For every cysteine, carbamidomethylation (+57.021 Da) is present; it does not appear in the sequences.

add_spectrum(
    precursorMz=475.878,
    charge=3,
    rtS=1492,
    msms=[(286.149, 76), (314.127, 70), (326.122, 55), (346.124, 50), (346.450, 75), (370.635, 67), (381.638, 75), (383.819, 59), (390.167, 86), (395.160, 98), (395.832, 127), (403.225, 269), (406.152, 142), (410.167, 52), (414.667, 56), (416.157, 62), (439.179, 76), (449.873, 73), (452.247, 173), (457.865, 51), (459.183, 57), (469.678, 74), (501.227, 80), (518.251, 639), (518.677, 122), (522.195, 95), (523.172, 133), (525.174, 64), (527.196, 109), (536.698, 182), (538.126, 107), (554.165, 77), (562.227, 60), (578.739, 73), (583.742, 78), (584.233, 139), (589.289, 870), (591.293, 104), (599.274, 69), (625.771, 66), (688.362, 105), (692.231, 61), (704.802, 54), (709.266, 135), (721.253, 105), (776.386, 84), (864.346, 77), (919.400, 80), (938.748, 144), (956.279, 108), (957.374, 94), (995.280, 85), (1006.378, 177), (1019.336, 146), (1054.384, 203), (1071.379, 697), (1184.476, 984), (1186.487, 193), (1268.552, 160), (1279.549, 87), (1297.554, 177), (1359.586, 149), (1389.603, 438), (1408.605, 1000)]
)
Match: QILDQSVADVER + an iron(III) ion in place of three protons (+52.911 Da) (site open)
Assignment confidence: good, 90%
Protein: ATP synthase subunit 4 (PDIGIT_LOCUS2311, A0A9W4U6J1); Species: Periconia digitata
Fragment annotation:
y(10): 1184.476
y(5): 589.289
y(9): 1071.379
y(4): 518.251
y(3): 403.225
y(9)-NH3: 1054.384
y(11): 1297.554
b(9)-NH3: 1006.378
y(10)-NH3++: 584.233
b(4): 523.172
y(9)-H2O++: 527.196
y(6): 688.362
y(11)-H2O: 1279.549
y(4)-NH3: 501.227
y(10)-H2O++: 583.742
y(2)-H2O: 286.149

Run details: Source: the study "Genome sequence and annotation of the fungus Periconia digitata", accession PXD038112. Species sampled: Periconia digitata. Protease: trypsin. Instrument | timsTOF Pro.